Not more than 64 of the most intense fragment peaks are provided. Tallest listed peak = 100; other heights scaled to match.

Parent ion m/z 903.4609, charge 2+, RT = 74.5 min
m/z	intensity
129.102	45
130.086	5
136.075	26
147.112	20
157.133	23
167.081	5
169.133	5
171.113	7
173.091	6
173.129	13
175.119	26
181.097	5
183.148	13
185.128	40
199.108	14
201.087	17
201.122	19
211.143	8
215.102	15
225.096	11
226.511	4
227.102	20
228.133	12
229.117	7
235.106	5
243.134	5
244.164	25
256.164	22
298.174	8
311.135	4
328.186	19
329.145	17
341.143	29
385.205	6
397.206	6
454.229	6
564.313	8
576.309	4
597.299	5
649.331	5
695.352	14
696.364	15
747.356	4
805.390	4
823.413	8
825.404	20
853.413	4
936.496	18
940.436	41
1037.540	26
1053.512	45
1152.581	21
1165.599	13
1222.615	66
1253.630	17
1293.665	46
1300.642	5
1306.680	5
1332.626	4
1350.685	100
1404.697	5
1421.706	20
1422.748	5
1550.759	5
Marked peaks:
175.119	y1+
564.313	y4+
695.352	y5+
823.413	y6+
936.496	y7+
1037.540	y8+
1165.599	y9+
1222.615	y10+
1293.665	y11+
1421.706	y12+
1550.759	y13+
185.128	b2+
256.164	b3+
385.205	b4+
1404.697	y12-NH3+
157.133	a2+
311.135	internal AEQ-H2O
329.145	internal AEQ
First choice: ALAEQAGQTLQMEFLR
Match confidence: very high
Elemental formula: C78H128N22O25S
Monoisotopic mass: 1804.9142 Da
Cleavages seen: 12 of 15
From protein: Arf-GAP with Rho-GAP domain, ANK repeat and PH domain-containing protein 1 (ARAP1, Q96P48)
Taxon: Homo sapiens

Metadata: Organism(s): Homo sapiens. Conditions of this sample: clinical group: rheumatoid arthritis; material: CD19+ B cells; method: LC-MS/MS Q Exactive. Fragmentation used: HCD.